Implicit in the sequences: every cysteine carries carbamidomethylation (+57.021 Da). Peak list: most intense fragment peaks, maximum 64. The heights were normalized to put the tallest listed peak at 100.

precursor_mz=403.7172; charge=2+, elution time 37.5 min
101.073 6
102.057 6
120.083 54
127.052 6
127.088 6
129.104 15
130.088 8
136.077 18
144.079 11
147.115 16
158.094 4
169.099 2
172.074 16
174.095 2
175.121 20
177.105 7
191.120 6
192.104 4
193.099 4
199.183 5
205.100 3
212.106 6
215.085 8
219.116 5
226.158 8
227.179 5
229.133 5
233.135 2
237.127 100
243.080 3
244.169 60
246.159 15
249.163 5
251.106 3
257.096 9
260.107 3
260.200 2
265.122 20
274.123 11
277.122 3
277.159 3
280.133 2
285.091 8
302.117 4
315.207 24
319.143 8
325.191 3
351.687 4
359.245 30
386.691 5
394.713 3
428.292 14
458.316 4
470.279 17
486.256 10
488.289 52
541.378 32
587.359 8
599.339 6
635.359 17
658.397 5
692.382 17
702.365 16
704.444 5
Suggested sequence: NGFELAR
How sure: firm, 99%
Monoisotopic mass: 805.4083 Da
Share of listed intensity explained: 35%
Backbone bonds with an ion: 6 of 6
Residues the ladder does not order: none
Assigned peaks: immonium E (102.057), immonium F (120.083), a2 (144.079), y1-NH3 (158.094), b2 (172.074), y1 (175.121), y2-NH3 (229.133), y2 (246.159), b3-NH3 (302.117), b3 (319.143), y3 (359.245), precursor-H2O++ (394.713), y4-H2O (470.279), y4 (488.289), y5 (635.359), y6 (692.382)
Apparently also in the isolation window: TYIIAPK [z=2] - y1 (147.115), y2 (244.169), b2 (265.122), y3 (315.207), y4 (428.292), y5 (541.378), y6 (704.444)

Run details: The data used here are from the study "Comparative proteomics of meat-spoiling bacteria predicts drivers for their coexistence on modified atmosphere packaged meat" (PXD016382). Conditions of this sample: material: bacterial cells; medium: meat simulation medium; time: exponential growth phase. The protein sample was treated with trypsin for digestion. Spectra from Q Exactive HF-X, fragmentation method HCD.